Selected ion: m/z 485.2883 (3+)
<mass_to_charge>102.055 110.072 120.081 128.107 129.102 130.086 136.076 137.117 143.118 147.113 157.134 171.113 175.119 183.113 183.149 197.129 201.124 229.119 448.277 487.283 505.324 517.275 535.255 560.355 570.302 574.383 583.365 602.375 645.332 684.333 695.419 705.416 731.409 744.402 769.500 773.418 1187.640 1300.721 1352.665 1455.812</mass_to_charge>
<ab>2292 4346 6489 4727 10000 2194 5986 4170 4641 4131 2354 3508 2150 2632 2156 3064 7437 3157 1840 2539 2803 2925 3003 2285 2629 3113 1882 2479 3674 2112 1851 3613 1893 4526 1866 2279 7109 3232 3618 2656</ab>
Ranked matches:
1. TGK[Label:13C(6)15N(2)]PLPFGSLGVHK[Label:13C(6)15N(2)] | 70%
Explained peaks:
immonium F: 120.081
immonium H: 110.072
y1-H2O: 137.117
y7: 705.416
a6: 574.383
b5: 505.324
b6: 602.375
y4: 448.277

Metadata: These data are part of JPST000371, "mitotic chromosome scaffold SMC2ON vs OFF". Organism of origin: Gallus gallus. The study compares the protein composition of mitotic chromosome scaffolds from chicken cells with the condensin subunit SMC2 switched on or off. It uses SILAC labelling so that both conditions are mixed and quantified within the same runs. Proteins were subjected to digestion with trypsin. Instrument of acquisition: LTQ Orbitrap Velos.